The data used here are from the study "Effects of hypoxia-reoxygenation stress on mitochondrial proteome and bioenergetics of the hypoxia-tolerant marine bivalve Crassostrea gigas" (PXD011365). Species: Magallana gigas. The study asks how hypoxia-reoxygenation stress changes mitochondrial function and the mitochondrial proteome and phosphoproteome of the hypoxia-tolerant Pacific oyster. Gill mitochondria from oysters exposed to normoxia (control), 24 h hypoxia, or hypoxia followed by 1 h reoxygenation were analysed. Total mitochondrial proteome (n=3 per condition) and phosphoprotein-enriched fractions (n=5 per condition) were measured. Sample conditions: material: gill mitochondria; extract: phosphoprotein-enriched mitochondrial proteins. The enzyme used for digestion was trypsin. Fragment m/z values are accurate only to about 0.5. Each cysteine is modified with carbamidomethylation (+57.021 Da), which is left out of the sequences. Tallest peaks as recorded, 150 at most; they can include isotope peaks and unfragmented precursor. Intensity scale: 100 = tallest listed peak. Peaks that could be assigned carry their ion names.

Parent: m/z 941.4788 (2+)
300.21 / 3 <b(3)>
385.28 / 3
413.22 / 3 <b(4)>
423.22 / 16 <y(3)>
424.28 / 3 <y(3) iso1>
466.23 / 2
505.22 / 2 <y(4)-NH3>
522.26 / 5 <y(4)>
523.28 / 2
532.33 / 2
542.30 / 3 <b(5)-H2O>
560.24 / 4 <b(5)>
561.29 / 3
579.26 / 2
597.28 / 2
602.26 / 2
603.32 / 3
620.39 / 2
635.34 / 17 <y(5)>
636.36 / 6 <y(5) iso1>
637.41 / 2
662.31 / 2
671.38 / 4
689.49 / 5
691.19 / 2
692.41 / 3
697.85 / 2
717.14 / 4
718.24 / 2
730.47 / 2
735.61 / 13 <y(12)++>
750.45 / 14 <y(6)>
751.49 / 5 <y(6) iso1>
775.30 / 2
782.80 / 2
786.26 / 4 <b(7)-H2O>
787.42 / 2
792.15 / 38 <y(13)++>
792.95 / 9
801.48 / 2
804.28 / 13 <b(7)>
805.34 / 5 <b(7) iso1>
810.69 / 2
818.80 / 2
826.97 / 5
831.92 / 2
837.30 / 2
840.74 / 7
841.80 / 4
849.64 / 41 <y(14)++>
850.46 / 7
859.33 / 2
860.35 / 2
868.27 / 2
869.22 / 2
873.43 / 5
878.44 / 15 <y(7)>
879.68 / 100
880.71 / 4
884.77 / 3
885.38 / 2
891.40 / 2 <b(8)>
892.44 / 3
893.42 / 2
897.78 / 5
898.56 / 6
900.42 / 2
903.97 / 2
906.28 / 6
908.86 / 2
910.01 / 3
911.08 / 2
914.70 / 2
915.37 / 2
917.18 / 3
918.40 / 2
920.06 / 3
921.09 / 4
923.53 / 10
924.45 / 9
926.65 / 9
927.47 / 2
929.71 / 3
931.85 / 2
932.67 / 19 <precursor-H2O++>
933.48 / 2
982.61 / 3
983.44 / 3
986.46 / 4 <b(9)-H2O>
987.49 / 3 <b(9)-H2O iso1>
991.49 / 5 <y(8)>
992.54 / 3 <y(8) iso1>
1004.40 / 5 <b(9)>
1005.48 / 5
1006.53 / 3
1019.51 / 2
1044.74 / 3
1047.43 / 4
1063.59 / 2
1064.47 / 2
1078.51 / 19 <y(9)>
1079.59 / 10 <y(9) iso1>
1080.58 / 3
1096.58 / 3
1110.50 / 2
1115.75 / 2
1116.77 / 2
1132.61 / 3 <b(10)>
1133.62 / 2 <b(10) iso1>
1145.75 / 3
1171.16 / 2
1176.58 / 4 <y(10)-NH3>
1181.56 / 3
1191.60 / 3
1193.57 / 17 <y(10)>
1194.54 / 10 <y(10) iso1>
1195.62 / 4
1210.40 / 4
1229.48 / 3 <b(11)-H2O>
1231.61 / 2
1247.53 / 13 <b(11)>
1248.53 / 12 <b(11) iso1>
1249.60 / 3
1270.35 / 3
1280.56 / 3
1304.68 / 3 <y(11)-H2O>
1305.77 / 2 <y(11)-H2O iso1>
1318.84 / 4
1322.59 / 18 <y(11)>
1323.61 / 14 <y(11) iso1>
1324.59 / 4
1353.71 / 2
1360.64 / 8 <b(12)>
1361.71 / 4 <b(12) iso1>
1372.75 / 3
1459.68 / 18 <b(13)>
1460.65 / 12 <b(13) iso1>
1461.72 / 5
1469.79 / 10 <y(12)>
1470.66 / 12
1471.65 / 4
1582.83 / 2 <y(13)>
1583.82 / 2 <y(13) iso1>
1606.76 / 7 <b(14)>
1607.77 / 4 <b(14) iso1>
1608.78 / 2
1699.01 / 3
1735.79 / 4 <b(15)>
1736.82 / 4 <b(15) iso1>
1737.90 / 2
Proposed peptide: SPDLFEDSLKDLVFEK
Match confidence: 0.99
Molecular formula: C86H132N18O29 | Calculated monoisotopic mass: 1880.9408 Da | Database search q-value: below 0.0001 | Observed mass: 1880.943 Da